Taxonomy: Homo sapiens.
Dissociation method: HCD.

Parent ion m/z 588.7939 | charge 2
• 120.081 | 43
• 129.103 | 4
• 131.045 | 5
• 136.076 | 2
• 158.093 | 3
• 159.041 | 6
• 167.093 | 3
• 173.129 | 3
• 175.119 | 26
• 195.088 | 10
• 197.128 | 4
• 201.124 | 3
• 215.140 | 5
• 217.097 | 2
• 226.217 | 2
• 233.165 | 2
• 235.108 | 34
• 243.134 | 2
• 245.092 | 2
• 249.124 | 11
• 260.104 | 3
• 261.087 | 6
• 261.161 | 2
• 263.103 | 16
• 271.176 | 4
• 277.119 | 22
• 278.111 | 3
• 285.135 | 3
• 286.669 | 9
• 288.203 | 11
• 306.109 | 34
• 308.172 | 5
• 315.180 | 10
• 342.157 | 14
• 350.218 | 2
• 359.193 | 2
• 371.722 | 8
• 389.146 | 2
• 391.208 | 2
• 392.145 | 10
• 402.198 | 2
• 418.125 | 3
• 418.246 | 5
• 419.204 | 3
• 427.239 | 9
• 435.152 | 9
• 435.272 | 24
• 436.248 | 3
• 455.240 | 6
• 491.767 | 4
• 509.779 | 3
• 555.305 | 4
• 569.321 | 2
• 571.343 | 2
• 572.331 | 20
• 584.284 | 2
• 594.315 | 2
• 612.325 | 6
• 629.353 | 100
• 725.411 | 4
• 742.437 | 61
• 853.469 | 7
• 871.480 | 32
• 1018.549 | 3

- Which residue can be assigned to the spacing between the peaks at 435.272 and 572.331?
  Gap of 137.059 observed, consistent with residue mass 137.059 for histidine (H).

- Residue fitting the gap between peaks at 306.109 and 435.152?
  The observed gap, 129.043, agrees with the residue mass of glutamate (E), 129.043.

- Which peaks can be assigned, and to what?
  120.081,Imm-F
131.045,a1
158.093,y1-NH3
159.041,b1
167.093,internal GH-CO
175.119,y1
195.088,internal GH
215.140,internal EI-CO
233.165,internal FL-CO
243.134,internal EI
249.124,internal FE-CO
261.161,internal FL
271.176,y2-NH3
277.119,internal FE
278.111,a2
285.135,internal HF
286.669,y4(2+)
288.203,y2
306.109,b2
308.172,internal IGH
315.180,y5(2+)
342.157,internal GHF
371.722,y6(2+)
418.246,y3-NH3
427.239,y7-H2O(2+)
435.152,b3
435.272,y3
436.248,y7(2+)
455.240,internal IGHF
509.779,y8(2+)
555.305,y4-NH3
572.331,y4
612.325,y5-NH3
629.353,y5
725.411,y6-NH3
742.437,y6
853.469,y7-H2O
871.480,y7
1018.549,y8

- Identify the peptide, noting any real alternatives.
  * [Carbamyl]-DFEIGHFLR [99%]

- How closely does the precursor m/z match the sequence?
  m/z (calc) = 588.7935; error = +0.8 ppm.

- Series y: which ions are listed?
  y1, y2, y3, y4, y5, y6, y7 and y8.

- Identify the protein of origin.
  Nucleosome assembly protein 1-like 1 (NAP1L1, P55209), residues 323 to 331.